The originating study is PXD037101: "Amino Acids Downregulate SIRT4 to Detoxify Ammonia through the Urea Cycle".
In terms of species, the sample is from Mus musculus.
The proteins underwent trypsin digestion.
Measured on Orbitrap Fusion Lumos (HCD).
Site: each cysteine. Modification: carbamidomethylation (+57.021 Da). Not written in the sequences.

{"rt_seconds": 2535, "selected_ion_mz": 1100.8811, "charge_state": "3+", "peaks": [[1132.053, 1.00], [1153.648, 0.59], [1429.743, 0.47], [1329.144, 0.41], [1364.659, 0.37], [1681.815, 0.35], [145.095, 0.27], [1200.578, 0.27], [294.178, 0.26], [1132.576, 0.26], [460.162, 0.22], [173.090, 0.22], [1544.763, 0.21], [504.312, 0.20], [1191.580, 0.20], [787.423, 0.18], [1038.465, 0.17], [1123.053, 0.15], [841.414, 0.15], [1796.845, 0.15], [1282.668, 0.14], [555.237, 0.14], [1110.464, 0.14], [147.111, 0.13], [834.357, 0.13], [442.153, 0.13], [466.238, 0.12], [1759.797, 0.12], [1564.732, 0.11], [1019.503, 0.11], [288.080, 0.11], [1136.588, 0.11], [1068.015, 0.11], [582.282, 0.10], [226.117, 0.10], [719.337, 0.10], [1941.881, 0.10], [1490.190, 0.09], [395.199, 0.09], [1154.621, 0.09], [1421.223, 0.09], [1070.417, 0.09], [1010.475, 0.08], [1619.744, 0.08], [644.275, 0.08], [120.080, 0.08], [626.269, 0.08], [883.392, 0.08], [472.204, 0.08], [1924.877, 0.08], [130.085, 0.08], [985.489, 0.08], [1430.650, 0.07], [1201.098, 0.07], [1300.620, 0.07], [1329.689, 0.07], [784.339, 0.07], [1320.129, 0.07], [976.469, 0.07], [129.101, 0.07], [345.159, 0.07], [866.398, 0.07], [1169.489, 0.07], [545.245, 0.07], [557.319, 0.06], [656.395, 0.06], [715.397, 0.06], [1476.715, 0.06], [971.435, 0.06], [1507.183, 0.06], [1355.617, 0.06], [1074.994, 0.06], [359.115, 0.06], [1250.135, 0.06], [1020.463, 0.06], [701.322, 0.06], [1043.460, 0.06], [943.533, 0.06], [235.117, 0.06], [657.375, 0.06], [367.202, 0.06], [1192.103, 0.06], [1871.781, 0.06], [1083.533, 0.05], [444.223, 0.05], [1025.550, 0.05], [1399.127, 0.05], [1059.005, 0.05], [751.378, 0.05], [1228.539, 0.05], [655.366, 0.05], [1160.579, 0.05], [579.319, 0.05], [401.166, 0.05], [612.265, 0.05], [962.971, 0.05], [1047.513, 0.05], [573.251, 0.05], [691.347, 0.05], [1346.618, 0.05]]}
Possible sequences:
  TADGDLAGTVHPQLQDHDFEPLRPGEPIFK (almost certain)
PTMs: none; Mass error: +0.1 ppm; Matched intensity: 63%; Bond coverage: 19 of 29; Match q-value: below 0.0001; Protein match: N-acyl-aromatic-L-amino acid amidohydrolase (carboxylate-forming) (Acy3, Q91XE4); Organism: Mus musculus; Neutral mass: 3299.621 Da
What each peak is:
| m/z | ion |
|---|---|
| 120.080 | Imm-F |
| 129.101 | y(1)-H2O |
| 130.085 | y(1)-NH3 |
| 145.095 | a(2) |
| 147.111 | y(1) |
| 173.090 | b(2) |
| 288.080 | int. DGD |
| 294.178 | y(2) |
| 359.115 | int. ADGD |
| 395.199 | int. GTVH |
| 442.153 | b(5)-H2O |
| 460.162 | b(5) |
| 504.312 | y(4) |
| 555.237 | b(6)-H2O |
| 573.251 | b(6) |
| 582.282 | int. PQLQD |
| 626.269 | b(7)-H2O |
| 644.275 | b(7) |
| 715.397 | y(12)(2+) |
| 719.337 | int. PQLQDH |
| 784.339 | b(9)-H2O |
| 787.423 | y(7) |
| 841.414 | y(14)(2+) |
| 883.392 | b(10)-H2O |
| 943.533 | y(8) |
| 962.971 | y(16)(2+) |
| 1010.475 | a(11) |
| 1019.503 | y(17)(2+) |
| 1020.463 | b(11)-H2O |
| 1038.465 | b(11) |
| 1083.533 | y(18)(2+) |
| 1123.053 | y(19)-H2O(2+) |
| 1132.053 | y(19)(2+) |
| 1153.648 | y(10) |
| 1191.580 | y(20)-H2O(2+) |
| 1192.103 | y(20)-NH3(2+) |
| 1200.578 | y(20)(2+) |
| 1250.135 | y(21)(2+) |
| 1329.144 | y(23)(2+) |
| 1364.659 | y(24)(2+) |
| 1399.127 | b(26)(2+) |
| 1421.223 | y(25)(2+) |
| 1429.743 | y(12) |
| 1564.732 | y(28)(2+) |
| 1619.744 | b(16) |
| 1796.845 | y(15) |